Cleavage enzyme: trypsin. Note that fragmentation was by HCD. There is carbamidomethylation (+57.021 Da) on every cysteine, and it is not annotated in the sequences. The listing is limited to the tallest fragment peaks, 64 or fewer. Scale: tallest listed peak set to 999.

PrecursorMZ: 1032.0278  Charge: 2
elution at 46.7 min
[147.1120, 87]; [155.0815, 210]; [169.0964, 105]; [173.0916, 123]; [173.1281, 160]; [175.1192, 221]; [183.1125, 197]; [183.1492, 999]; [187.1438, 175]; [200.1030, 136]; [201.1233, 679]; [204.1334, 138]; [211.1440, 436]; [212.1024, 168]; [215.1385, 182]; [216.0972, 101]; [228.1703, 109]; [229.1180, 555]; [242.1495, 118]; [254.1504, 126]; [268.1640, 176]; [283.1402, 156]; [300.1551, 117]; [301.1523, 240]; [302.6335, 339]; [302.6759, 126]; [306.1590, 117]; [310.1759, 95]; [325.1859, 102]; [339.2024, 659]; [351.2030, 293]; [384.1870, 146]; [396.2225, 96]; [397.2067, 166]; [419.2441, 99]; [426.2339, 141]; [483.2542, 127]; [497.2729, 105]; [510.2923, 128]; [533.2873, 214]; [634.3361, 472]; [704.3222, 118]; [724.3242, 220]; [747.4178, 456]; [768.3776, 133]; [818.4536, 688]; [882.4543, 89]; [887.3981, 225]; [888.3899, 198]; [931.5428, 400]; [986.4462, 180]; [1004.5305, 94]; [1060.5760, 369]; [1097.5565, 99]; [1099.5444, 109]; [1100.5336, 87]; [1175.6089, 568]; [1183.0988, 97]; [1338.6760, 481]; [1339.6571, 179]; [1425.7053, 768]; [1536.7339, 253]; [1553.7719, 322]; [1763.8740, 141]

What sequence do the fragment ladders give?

Precursor (2+) at m/z 1032.0278: neutral mass 2062.041 Da.

Beginning at water plus a proton (19.018), read the y ions from the C-terminus:
y1 175.1192: +156.1014 = R
y2 306.1590: +131.0398 = M
y3 419.2441: +113.0851 = L/I
y4 533.2873: +114.0432 = N
y5 634.3361: +101.0488 = T
y6 747.4178: +113.0817 = L/I
y7 818.4536: +71.0358 = A
y8 931.5428: +113.0892 = L/I
y9 1060.5760: +129.0332 = E
y10 1175.6089: +115.0329 = D
y11 1338.6760: +163.0671 = Y
y12 1425.7053: +87.0293 = S
y13 1553.7719: +128.0666 = Q
Intact peptide (MH+) less the final y ion: 509.28 = a gap (residues unknown)

b series, N-terminal end first, starting from the mass of a proton (1.007):
b2 229.1180: +228.1107 = a mass that would fit D + L/I, or E + V, or M + P
b3 300.1551: +71.0371 = A
b4 397.2067: +97.0516 = P
b5 510.2923: +113.0856 = L/I

Putting the steps together: [228.1107]APLQSYDELALTNLMR. This is not a full sequence. Any L could be I.

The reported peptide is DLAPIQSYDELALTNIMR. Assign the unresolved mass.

DL accounts for the 228.1107 gap (calc. 228.111).
Peptide mass: 2062.040 Da (calculated).

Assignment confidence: 99%
Fragment matches: 175.1192 [y1]; 306.1590 [y2]; 419.2441 [y3]; 533.2873 [y4]; 634.3361 [y5]; 747.4178 [y6]; 818.4536 [y7]; 931.5428 [y8]; 1060.5760 [y9]; 1175.6089 [y10]; 1338.6760 [y11]; 1425.7053 [y12]; 1553.7719 [y13]; 882.4543 [y15^2]; 229.1180 [b2]; 300.1551 [b3]; 397.2067 [b4]; 510.2923 [b5]; 1536.7339 [y13-NH3]; 768.3776 [y13-H2O^2]; 986.4462 [b9-NH3]; 201.1233 [a2]; 169.0964 [int. AP]; 183.1492 [int. PI-CO]; 187.1438 [int. LT-CO]; 211.1440 [int. PI]; 215.1385 [int. LT]; 216.0972 [int. QS]; 242.1495 [int. IQ]; 339.2024 [int. PIQ]; 426.2339 [int. PIQS]; 704.3222 [int. PIQSYD]